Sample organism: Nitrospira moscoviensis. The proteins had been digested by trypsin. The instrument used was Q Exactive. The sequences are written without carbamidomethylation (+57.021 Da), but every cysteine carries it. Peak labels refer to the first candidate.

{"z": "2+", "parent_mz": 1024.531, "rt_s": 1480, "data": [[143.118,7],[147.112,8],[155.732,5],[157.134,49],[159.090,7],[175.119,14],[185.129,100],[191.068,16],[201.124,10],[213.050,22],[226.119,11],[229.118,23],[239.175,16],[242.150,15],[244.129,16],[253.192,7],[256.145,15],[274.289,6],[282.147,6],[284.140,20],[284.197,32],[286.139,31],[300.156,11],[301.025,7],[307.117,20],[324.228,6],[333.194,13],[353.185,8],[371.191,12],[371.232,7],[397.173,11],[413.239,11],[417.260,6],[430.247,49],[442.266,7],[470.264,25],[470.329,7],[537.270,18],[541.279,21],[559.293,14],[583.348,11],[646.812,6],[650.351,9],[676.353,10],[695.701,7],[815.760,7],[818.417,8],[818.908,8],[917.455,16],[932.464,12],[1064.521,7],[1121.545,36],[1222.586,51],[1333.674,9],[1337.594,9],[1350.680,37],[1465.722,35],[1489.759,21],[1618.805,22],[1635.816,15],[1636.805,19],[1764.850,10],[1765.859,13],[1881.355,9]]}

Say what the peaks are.
147.112  y1 +K
333.194  y2 +W
430.247  y3 +P
559.293  y4 +E
917.455  y7 +SRD
1064.521  y8 +F
1121.545  y9 +G
1222.586  y10 +T
1350.680  y11 +K
1465.722  y12 +D
1635.816  y14 +GI
818.417  y14^2
1764.850  y15 +E
932.464  y16^2 +V
185.129  b2 +AL
284.197  b3 +V
413.239  b4 +E
470.264  b5 +G
583.348  b6 +I
1489.759  b14
1618.805  b15 +E
541.279  y4-H2O
1333.674  y11-NH3
157.134  a2
442.266  a5
201.124  int. VE-CO
229.118  int. VE
244.129  int. DK
256.145  int. PW-CO
282.147  int. EGI-H2O
284.140  int. PW
286.139  int. VEG
300.156  int. EGI
159.090  imm. W
1636.805  y14 isotope
1765.859  y15 isotope

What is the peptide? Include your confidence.
ALVEGIDKTGFSRDEPWK
Match confidence: 0.99

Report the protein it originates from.
Putative Nitrite oxidoreductase, beta subunit (NITMOv2_4027, A0A0K2GHK9), residues 149 to 166 (other genes whose proteins hold it: 4).

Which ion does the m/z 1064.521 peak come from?
Peak at m/z 1064.521, assigned y8: the last 8 residues (FSRDEPWK), charge 1+.